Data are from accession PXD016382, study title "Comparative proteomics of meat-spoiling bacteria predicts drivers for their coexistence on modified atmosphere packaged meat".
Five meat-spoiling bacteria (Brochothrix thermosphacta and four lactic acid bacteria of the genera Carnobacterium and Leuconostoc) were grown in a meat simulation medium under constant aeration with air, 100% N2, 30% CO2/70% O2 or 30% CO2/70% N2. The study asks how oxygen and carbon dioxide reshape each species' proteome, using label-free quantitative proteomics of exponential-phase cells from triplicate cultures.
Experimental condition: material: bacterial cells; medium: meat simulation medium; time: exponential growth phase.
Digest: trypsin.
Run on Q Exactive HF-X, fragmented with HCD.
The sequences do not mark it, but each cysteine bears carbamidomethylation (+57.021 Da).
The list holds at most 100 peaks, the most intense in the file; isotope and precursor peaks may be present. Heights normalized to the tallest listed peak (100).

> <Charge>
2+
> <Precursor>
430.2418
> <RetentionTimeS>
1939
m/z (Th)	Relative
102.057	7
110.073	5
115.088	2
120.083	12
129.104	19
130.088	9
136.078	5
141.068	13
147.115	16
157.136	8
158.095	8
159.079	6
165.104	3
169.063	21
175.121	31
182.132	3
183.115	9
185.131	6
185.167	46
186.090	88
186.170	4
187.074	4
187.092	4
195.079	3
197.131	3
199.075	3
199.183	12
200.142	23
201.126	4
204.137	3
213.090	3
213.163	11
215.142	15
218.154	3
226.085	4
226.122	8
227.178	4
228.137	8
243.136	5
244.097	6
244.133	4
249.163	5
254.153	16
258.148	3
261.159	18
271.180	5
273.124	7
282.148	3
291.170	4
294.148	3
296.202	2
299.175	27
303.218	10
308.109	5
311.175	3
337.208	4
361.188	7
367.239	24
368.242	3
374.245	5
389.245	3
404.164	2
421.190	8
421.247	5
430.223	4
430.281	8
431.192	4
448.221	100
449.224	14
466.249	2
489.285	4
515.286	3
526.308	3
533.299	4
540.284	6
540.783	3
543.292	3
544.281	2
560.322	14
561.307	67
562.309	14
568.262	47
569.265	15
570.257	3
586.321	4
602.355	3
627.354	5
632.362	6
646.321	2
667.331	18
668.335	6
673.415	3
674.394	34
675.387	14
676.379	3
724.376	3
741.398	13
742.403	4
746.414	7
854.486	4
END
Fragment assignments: y1 = 175.121, y3 = 361.188, y4 = 448.221, y5 = 561.307, y6 = 674.394, b2 = 186.090, b3 = 299.175, y2-NH3 = 273.124, y5-H2O = 543.292, y5-NH3 = 544.281, b2-NH3 = 169.063, b3-NH3 = 282.148, a2 = 158.095, a3 = 271.180, int(SA-H2O) = 141.068, int(SA) = 159.079, int(IS-H2O) = 183.115, int(AD) = 187.074, int(LI-CO) = 199.183, int(NL-CO) = 200.142, int(IS) = 201.126, int(LI) = 227.178, int(NL) = 228.137, b2 iso1 = 187.092, y4 iso1 = 449.224, y5 iso1 = 562.309
Candidate: ANLISADR - 0.99
Molecular formula: C35H62N12O13; Calculated mass: 858.4559 Da; Mass error: +15.2 ppm; Cleavages seen: 5 of 7; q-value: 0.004; Taxon: Carnobacterium maltaromaticum; Neutral mass: 858.469 Da; Residues the ladder does not order: A1-N2, A6-D7